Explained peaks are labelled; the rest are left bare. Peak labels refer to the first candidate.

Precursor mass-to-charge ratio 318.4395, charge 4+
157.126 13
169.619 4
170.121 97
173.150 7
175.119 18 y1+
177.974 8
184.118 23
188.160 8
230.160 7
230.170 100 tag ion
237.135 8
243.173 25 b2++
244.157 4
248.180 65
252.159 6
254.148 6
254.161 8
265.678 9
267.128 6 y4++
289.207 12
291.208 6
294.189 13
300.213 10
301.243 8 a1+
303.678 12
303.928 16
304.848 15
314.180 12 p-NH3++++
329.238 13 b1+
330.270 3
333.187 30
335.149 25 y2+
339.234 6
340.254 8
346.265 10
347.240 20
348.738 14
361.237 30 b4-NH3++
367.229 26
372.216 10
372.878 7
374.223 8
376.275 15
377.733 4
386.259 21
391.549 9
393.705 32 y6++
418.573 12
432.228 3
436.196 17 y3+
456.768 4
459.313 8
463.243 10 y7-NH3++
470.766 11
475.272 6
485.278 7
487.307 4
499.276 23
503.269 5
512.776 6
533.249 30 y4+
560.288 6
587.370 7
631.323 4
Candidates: {"(tmt)-VRPRPTC(cam)R": "secure, 99%"}
Modified residues: a TMT 6/10/11-plex tag on the N-terminus and carbamidomethylation on C7
Mass error: -0.2 ppm
Share of listed intensity explained: 33%
Bond coverage: 6 of 7
Protein match: Zinc finger CCCH domain-containing protein 18 (ZC3H18, Q86VM9)
Species: Homo sapiens
Order taken from the database: P3-R4

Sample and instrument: Sampled organism(s): Homo sapiens. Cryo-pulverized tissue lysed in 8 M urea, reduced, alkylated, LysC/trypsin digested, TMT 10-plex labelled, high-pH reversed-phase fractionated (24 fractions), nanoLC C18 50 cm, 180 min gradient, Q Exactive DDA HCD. Digestion protease: trypsin. Mass spectrometer: Q Exactive. Fragmentation method: HCD.